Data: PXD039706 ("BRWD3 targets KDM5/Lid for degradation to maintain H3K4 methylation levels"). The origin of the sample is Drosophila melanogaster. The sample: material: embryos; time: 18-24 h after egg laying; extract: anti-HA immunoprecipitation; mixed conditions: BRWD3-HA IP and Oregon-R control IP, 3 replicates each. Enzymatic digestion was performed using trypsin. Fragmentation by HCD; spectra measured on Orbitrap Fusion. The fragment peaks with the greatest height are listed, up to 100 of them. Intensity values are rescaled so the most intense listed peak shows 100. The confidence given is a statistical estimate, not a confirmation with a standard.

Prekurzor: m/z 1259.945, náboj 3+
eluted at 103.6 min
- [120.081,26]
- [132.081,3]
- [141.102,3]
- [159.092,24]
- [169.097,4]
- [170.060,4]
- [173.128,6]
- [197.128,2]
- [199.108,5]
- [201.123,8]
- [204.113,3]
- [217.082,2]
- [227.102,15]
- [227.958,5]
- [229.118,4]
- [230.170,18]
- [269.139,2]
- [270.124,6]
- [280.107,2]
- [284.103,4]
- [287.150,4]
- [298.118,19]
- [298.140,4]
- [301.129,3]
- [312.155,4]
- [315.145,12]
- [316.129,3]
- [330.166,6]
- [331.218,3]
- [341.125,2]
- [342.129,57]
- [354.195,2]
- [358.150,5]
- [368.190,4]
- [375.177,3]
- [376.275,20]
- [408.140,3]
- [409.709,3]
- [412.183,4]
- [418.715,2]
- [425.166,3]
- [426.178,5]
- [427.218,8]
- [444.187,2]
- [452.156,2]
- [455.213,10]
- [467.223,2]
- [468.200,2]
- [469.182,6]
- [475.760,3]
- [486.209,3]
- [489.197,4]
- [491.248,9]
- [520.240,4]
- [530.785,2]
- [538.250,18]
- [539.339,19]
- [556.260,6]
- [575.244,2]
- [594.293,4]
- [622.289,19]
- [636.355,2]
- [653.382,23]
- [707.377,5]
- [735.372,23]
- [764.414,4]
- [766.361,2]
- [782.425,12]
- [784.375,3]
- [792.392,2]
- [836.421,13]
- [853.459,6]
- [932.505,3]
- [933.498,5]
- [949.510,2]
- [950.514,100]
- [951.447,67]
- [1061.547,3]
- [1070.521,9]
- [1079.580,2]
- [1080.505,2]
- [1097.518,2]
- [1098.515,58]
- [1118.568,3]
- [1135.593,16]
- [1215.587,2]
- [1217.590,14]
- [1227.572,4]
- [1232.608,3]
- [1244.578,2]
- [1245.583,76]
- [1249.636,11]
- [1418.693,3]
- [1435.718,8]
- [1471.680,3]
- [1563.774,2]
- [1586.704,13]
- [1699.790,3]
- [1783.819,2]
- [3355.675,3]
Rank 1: (+229.16)-TC(+57.02)MITDFFPEDITVEWQWNGQPAENYK(+229.16)
How sure: fairly confident
Mods: a TMT 6/10/11-plex tag on the N-terminus, carbamidomethylation on C2 and a TMT 6/10/11-plex tag on K27; Molecular formula: C166[13C]8H251N37[15N]2O51S2; Monoisotopic mass: 3776.7897 Da; Share of listed intensity explained: 87%; Bond coverage: 21 of 26; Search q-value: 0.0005; Order taken from the database: P9-E10, T13-W16, G20-Q21
Peak identities:
  950.51 y6
  1245.58 b8
  951.45 b6
  1098.52 b7
  342.13 internal PED
  120.08 immonium F
  159.09 immonium W
  735.37 b4
  653.38 y3
  376.28 y1
  298.12 internal EW-H2O
  539.34 y2
  622.29 b3
  230.17 intact tag
  1135.59 y8
  227.10 internal PE
  1217.59 a8
  1586.70 b11
  836.42 b5
  315.15 internal WQ
  782.43 y4
  1249.64 y9
  455.21 internal PEDI
  1070.52 a7
  491.25 b2
  1435.72 y10
  201.12 internal TV
  330.17 internal ITD
  173.13 internal TV-CO
  853.46 y5
  556.26 internal PEDIT
  199.11 internal PE-CO
  358.15 internal WNG
  426.18 internal EWQ-H2O
  707.38 a4
  594.29 a3
  1227.57 b8-H2O
  412.18 internal PAEN
  287.15 internal WQ-CO
  169.10 internal PA
  489.20 internal FPED
  298.14 internal PAE
  312.16 internal ITD-H2O
  764.41 y4-H2O
  229.12 internal DI
  1232.61 y9-NH3
  331.22 b1
  1418.69 y10-NH3
  486.21 internal QWNG
  475.76 y6(2+)
  1061.55 y7-NH3
  932.51 y6-H2O
  301.13 internal WN
  141.10 internal PA-CO
  1699.79 b12
  1118.57 y8-NH3
  316.13 internal EW
  1471.68 b10
  217.08 internal TD
  1563.77 y11
  530.79 y7-H2O(2+)
  444.19 internal EWQ
  636.36 y3-NH3
  1080.51 b7-H2O
  575.24 internal PAENY